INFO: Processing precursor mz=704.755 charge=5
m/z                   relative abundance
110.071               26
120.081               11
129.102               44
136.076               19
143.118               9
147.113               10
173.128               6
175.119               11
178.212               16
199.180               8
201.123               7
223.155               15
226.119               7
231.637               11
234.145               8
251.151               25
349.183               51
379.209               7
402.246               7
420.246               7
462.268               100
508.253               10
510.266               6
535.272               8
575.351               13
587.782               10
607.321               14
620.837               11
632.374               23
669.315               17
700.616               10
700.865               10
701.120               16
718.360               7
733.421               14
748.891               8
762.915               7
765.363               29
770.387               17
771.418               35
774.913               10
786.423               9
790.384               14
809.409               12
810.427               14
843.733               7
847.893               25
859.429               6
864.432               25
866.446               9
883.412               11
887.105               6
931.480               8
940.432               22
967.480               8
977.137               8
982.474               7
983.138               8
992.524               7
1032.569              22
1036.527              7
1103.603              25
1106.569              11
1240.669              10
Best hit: HLQEVYKEM[+15.9949]YLEDANVSTIHAGLETGIISSR
Posterior probability: 99%
Elemental formula: C153H243N41O52S
Calculated mass: 3518.7351 Da
Intensity explained: 60%
Bond coverage: 21 of 30
Order not shown by the fragments: H1-L2, K7-M9, L11-E12, S17-I19, G22-E24
What each peak is: 462.268 = y4; 349.183 = y3; 771.418 = y15++; 110.071 = imm. H; 847.893 = b13++; 251.151 = b2; 1103.603 = y11; 632.374 = y6; 940.432 = b15++; 1032.569 = y10; 136.076 = imm. Y; 770.387 = b6; 669.315 = b10++; 223.155 = a2; 607.321 = b5; 733.421 = y7; 790.384 = b12++; 575.351 = y5; 175.119 = y1; 883.412 = b14++; 620.837 = y12++; 231.637 = y4++; 508.253 = b4; 1240.669 = y12; 587.782 = b9++; 982.474 = b26+++; 379.209 = b3; 201.123 = int. IS; 173.128 = int. IS-CO

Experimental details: Organism of origin: Borreliella burgdorferi. Conditions of this sample: run type: fraction series; strain: B31-5A4; extract: total proteome, high pH reversed-phase fractionation; fraction: fraction 5.